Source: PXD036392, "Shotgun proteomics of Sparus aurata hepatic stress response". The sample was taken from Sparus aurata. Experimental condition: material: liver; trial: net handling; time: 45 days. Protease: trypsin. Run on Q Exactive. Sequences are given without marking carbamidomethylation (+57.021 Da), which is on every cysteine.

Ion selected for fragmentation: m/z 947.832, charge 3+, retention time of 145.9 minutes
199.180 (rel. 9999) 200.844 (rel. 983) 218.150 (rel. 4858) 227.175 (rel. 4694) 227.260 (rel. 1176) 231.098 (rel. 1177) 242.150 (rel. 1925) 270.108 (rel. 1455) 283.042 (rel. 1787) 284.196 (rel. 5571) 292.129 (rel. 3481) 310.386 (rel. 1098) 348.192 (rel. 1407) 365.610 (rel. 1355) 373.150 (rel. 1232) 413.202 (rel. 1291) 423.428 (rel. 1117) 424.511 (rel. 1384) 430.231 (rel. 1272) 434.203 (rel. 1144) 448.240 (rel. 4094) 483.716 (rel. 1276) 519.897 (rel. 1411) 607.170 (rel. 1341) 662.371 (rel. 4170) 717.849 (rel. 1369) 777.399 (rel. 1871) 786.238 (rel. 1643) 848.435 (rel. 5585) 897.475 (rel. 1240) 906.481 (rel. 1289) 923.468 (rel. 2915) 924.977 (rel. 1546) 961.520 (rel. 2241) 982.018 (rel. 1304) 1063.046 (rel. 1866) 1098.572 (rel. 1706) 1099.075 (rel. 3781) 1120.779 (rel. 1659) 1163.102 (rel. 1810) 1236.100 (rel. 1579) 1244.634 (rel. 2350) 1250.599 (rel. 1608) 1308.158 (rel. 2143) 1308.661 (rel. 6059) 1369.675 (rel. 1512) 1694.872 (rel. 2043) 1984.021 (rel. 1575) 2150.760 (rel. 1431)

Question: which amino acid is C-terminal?
K (lysine).

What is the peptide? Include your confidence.
LLGAYQAYLRPYVGEWLADTITEAK
Confidence: secure, 99%

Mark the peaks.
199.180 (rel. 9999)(a2) 200.844 (rel. 983)(none) 218.150 (rel. 4858)(y2) 227.175 (rel. 4694)(b2) 227.260 (rel. 1176)(none) 231.098 (rel. 1177)(int(TE)) 242.150 (rel. 1925)(int(LGA)) 270.108 (rel. 1455)(none) 283.042 (rel. 1787)(none) 284.196 (rel. 5571)(b3) 292.129 (rel. 3481)(int(YQ)) 310.386 (rel. 1098)(none) 348.192 (rel. 1407)(int(AYL)) 365.610 (rel. 1355)(none) 373.150 (rel. 1232)(int(GEW)) 413.202 (rel. 1291)(none) 423.428 (rel. 1117)(none) 424.511 (rel. 1384)(none) 430.231 (rel. 1272)(y4-H2O) 434.203 (rel. 1144)(int(AYQA)) 448.240 (rel. 4094)(y4) 483.716 (rel. 1276)(none) 519.897 (rel. 1411)(none) 607.170 (rel. 1341)(none) 662.371 (rel. 4170)(y6) 717.849 (rel. 1369)(none) 777.399 (rel. 1871)(y7) 786.238 (rel. 1643)(none) 848.435 (rel. 5585)(y8) 897.475 (rel. 1240)(none) 906.481 (rel. 1289)(none) 923.468 (rel. 2915)(none) 924.977 (rel. 1546)(y16(2+)) 961.520 (rel. 2241)(y9) 982.018 (rel. 1304)(none) 1063.046 (rel. 1866)(y18(2+)) 1098.572 (rel. 1706)(y19(2+)) 1099.075 (rel. 3781)(y19(2+)+i) 1120.779 (rel. 1659)(none) 1163.102 (rel. 1810)(none) 1236.100 (rel. 1579)(none) 1244.634 (rel. 2350)(none) 1250.599 (rel. 1608)(none) 1308.158 (rel. 2143)(y23(2+)) 1308.661 (rel. 6059)(y23(2+)+i) 1369.675 (rel. 1512)(none) 1694.872 (rel. 2043)(none) 1984.021 (rel. 1575)(none) 2150.760 (rel. 1431)(none)